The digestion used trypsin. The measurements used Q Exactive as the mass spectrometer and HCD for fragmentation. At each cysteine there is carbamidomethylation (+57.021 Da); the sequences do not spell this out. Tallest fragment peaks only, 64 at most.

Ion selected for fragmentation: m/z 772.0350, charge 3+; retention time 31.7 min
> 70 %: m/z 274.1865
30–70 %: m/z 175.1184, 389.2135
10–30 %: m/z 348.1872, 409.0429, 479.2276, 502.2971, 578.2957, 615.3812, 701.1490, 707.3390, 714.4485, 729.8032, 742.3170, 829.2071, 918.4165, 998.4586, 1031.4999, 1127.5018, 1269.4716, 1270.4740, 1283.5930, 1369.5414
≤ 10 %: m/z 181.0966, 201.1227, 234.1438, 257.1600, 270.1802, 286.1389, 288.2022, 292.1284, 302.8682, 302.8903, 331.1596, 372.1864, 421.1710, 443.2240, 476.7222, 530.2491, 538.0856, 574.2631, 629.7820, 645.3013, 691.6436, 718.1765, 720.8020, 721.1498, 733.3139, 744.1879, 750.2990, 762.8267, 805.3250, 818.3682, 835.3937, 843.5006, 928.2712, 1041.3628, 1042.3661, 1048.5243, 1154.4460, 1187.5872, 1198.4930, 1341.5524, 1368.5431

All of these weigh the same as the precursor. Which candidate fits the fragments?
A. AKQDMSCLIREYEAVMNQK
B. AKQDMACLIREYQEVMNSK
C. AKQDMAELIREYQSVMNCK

Option B. Ion types: b and y; matched: 3 for A, 15 for B and 4 for C.

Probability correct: 99%
Ions assigned: y2 = 234.1438 | y3-NH3 = 331.1596 | y3 = 348.1872 | internal KQD = 372.1864 | internal EYQ = 421.1710 | b4 = 443.2240 | y4 = 479.2276 | b5 = 574.2631 | y5 = 578.2957 | b6 = 645.3013 | y6 = 707.3390 | b7 = 805.3250 | y7-NH3 = 818.3682 | y7 = 835.3937 | b8 = 918.4165 | y8 = 998.4586 | b9 = 1031.4999 | y9 = 1127.5018 | y10 = 1283.5930